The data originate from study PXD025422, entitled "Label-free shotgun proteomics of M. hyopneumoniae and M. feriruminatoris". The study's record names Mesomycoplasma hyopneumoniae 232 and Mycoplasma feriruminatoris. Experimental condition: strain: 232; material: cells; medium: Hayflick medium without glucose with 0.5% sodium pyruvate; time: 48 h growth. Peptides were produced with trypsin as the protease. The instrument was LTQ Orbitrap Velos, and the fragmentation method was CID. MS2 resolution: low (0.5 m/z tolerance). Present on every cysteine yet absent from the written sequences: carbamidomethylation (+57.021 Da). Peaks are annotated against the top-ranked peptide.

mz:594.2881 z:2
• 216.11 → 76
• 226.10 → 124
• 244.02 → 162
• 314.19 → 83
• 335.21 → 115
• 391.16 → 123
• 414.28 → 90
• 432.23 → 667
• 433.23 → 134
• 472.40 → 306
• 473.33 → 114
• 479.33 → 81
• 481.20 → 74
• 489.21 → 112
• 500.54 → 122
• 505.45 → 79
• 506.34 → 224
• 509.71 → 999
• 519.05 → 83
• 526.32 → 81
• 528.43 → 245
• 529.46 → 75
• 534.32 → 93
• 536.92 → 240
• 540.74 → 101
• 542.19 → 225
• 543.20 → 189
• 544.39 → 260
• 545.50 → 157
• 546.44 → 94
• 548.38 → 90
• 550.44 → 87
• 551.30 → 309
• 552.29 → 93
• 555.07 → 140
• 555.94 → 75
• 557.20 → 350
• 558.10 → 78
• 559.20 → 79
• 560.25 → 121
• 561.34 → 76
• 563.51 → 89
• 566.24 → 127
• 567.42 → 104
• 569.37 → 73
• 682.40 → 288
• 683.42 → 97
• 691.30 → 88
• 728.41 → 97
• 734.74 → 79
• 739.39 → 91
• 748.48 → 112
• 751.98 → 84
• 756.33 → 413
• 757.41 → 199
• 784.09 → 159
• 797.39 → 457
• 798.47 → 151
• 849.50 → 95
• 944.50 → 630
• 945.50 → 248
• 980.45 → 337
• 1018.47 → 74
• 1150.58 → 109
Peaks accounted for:
335.21 y3
432.23 y4
569.37 y5
682.40 y6
797.39 y7
944.50 y8
244.02 b2
391.16 b3
756.33 b6
226.10 b2-18
489.21 b4-17
739.39 b6-17
216.11 a2
433.23 y4 isotope
683.42 y6 isotope
757.41 b6 isotope
798.47 y7 isotope
945.50 y8 isotope
Possible sequences:
  NEFDIHPSTK - 99%
PTMs: none | Formula: C52H78N14O18 | Theoretical neutral mass: 1186.5619 Da | Bonds covered: 6 of 9 | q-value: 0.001 | From protein: Uncharacterized protein (mhp539, Q600B7) | Position in protein: 338-347 | Species: Mesomycoplasma hyopneumoniae | Residues whose order the peaks leave open: N1-E2, S8-K10